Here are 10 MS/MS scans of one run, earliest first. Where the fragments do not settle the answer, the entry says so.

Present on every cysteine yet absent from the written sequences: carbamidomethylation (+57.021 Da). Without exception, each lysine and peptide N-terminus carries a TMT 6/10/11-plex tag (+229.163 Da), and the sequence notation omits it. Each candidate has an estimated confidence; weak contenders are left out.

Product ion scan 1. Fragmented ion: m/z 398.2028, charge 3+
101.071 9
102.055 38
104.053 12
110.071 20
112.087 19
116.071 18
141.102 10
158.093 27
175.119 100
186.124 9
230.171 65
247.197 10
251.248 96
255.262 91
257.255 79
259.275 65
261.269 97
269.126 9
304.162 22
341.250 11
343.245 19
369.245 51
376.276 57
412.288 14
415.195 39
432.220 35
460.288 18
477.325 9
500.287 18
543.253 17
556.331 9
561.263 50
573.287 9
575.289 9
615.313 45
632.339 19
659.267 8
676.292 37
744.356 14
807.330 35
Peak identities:
y1 175.119
y2 304.162
y3 432.220
y4 561.263
y5 676.292
y6 807.330
b3 632.339
y1-NH3 158.093
y3-NH3 415.195
y4-H2O 543.253
y5-NH3 659.267
b2-NH3 500.287
b3-NH3 615.313
b4-NH3 744.356
Q immonium 101.071
E immonium 102.055
M immonium 104.053
R-NH3 immonium 112.087
intact tag 230.171
Peptide call: RMDEQER
Chance of being right: 99%
Not ruled out: -
Error: -0.3 ppm; Matched intensity: 46%; Backbone bonds with an ion: 6 of 6

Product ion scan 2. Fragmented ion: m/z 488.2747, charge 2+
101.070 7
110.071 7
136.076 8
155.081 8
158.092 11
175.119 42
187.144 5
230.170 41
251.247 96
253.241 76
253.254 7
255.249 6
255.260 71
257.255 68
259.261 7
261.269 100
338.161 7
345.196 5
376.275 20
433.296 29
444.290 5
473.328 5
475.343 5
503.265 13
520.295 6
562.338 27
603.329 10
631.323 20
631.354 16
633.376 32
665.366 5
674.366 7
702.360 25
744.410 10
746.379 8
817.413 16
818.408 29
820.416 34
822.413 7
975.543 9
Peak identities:
y1 175.119
y6 631.354
b1 345.196
b3 503.265
b4 631.323
b5 702.360
y1-NH3 158.092
a4 603.329
a5 674.366
precursor 975.543
Q immonium 101.070
intact tag 230.170
Peptide call: DGTQAVR
Chance of being right: 70%
Not ruled out: -

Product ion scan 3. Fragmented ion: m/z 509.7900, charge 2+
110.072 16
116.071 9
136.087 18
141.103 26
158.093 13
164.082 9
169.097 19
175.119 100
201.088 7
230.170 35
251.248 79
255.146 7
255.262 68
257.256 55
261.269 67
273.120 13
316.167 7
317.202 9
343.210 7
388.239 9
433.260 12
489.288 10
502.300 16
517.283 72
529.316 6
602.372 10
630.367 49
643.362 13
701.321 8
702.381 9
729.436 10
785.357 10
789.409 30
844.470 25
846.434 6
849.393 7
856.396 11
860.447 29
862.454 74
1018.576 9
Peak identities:
y1 175.119
y4 502.300
y6 702.381
b1 317.202
b2 388.239
b3 517.283
b4 630.367
b5 729.436
b6 844.470
y1-NH3 158.093
y2-NH3 273.120
a3 489.288
a4 602.372
precursor 1018.576
intact tag 230.170
Peptide call: SAEIVDR
Chance of being right: 85%
Not ruled out: -
Error: -0.3 ppm; Matched intensity: 39%; Backbone bonds with an ion: 6 of 6

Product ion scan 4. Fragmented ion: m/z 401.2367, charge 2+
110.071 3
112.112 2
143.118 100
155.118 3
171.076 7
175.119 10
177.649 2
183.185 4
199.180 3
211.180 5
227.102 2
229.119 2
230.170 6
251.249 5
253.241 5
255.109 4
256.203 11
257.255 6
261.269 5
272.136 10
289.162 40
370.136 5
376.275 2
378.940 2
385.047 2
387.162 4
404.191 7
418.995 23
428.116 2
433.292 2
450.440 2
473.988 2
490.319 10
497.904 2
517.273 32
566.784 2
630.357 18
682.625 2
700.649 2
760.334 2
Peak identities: no ion series assigned
Peptide call: unidentified

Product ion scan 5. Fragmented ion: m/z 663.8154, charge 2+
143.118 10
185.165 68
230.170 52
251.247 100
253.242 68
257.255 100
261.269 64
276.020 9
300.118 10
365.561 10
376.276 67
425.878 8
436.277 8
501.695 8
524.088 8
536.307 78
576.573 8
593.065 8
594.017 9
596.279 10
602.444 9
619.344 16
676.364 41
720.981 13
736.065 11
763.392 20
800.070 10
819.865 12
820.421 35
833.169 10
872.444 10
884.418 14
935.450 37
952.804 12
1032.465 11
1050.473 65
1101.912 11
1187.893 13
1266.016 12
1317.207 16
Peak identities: no ion series assigned
Peptide call: no peptide assigned

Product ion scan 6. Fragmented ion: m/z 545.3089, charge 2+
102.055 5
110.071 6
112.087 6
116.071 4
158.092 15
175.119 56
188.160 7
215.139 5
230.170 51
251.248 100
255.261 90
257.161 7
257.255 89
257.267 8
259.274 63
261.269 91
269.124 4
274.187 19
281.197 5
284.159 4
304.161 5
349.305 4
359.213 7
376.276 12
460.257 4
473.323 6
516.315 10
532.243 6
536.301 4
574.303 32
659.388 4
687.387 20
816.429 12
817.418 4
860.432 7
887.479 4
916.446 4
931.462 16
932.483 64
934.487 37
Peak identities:
y1 175.119
y2 274.187
y4 516.315
b4 574.303
b5 687.387
b6 816.429
y1-NH3 158.092
y2-NH3 257.161
a5 659.388
precursor-H2O^2 536.301
E immonium 102.055
R-NH3 immonium 112.087
intact tag 230.170
Peptide call: GASEIEVR
Chance of being right: 65%
Not ruled out: -

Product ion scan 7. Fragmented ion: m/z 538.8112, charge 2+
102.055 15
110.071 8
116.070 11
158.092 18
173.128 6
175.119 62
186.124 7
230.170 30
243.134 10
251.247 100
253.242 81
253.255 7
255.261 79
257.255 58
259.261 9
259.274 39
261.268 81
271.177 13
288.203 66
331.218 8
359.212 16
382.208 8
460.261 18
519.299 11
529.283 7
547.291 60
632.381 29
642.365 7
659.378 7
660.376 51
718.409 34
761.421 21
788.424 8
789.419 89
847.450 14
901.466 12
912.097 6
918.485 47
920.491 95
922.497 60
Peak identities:
y1 175.119
y2 288.203
y6 718.409
b1 359.212
b2 460.261
b3 547.291
b4 660.376
b5 789.419
y1-NH3 158.092
y2-NH3 271.177
b3-H2O 529.283
b4-H2O 642.365
a1 331.218
a3 519.299
a4 632.381
a5 761.421
E immonium 102.055
intact tag 230.170
Peptide call: ETSLELR
Chance of being right: 90%
Not ruled out: -
Error: +0.2 ppm; Matched intensity: 42%; Backbone bonds with an ion: 6 of 6

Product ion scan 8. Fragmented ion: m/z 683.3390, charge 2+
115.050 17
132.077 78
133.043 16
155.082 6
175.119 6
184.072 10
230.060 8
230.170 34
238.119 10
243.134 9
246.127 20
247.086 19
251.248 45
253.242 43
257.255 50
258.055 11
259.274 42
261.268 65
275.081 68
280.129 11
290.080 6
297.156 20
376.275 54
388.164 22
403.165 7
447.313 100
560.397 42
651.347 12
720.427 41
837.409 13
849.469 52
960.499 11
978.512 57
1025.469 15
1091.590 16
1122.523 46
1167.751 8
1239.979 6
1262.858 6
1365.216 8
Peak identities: no ion series assigned
Peptide call: unassigned

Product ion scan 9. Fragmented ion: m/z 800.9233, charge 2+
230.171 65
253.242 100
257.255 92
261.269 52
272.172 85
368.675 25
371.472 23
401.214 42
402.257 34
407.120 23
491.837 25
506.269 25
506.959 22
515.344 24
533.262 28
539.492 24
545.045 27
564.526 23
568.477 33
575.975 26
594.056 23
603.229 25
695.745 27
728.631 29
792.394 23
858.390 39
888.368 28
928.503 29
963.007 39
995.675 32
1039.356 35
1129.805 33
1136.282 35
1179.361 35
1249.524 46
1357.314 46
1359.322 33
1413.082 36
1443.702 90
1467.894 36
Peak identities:
y2 272.172
y3 401.214
y7 858.390
b2 402.257
b3 515.344
precursor-NH3^2 792.394
intact tag 230.171
Peptide call: ATIIDNDLDEPR
Chance of being right: 50%
Not ruled out: -

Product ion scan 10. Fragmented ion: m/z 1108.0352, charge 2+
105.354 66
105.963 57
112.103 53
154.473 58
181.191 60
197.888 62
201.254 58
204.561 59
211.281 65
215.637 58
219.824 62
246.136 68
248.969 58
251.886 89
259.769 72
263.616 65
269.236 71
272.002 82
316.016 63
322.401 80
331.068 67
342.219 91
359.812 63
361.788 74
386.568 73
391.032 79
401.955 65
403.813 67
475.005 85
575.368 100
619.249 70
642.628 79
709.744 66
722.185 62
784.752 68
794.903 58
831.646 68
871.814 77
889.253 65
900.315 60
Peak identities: no ion series assigned
Peptide call: none found

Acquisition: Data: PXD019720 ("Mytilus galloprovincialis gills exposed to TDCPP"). Species of origin: Mytilus galloprovincialis. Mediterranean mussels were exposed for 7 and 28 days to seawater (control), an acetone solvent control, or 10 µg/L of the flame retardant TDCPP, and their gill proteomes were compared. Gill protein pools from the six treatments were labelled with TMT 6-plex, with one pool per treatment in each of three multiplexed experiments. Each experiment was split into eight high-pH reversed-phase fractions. Sample details: run type: fraction series; material: gills; mixed conditions: control, solvent control (acetone) and TDCPP 10 µg/L at 7 and 28 days; extract: high pH reversed-phase peptide fraction; fraction: fraction 1. Proteins were digested with trypsin. Measured on LTQ Orbitrap Elite.